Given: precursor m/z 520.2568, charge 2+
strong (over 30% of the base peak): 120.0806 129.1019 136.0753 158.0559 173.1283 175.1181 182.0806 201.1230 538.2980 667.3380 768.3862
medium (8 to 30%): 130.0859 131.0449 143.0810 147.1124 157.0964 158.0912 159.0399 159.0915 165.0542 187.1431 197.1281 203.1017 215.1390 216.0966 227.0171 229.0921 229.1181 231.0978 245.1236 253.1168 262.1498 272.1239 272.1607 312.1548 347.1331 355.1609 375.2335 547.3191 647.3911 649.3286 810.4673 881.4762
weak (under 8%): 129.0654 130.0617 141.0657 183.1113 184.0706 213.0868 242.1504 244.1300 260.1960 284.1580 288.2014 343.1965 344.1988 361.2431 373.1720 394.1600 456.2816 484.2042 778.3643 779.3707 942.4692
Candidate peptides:
#1 (+43.01)-DLTEYLSR, probable, 90%
PTMs: carbamylation on the N-terminus
Calculated monoisotopic mass: 1038.4982 Da
Explained intensity: 63%
Bond coverage: 7 of 7
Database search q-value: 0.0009
Taxon: Homo sapiens
Precursor neutral mass: 1038.499 Da
What each peak is: a1 (131.0449) | immonium Y (136.0753) | y1-17 (158.0912) | b1 (159.0399) | int LS-28 (173.1283) | y1 (175.1181) | int LS-18 (183.1113) | int LT-28 (187.1431) | int LT-18 (197.1281) | int LS (201.1230) | int TE-28 (203.1017) | int TE-18 (213.0868) | int LT (215.1390) | int TE (231.0978) | a2 (244.1300) | y2-17 (245.1236) | y2 (262.1498) | b2 (272.1239) | b3-18 (355.1609) | b3 (373.1720) | y3 (375.2335) | int TEY (394.1600) | b4-18 (484.2042) | y4 (538.2980) | y5-18 (649.3286) | y5 (667.3380) | y6 (768.3862) | b6 (778.3643) | y7 (881.4762)

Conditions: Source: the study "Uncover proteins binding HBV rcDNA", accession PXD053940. Sample from Homo sapiens. Conditions of this sample: strain: HepG2-NTCP-K7; material: cell extract; time: 5 min; extract: streptavidin bead pull-down, urea elution. Digestion of the proteins employed trypsin. Note that the data were acquired on Orbitrap Exploris 480 with HCD fragmentation.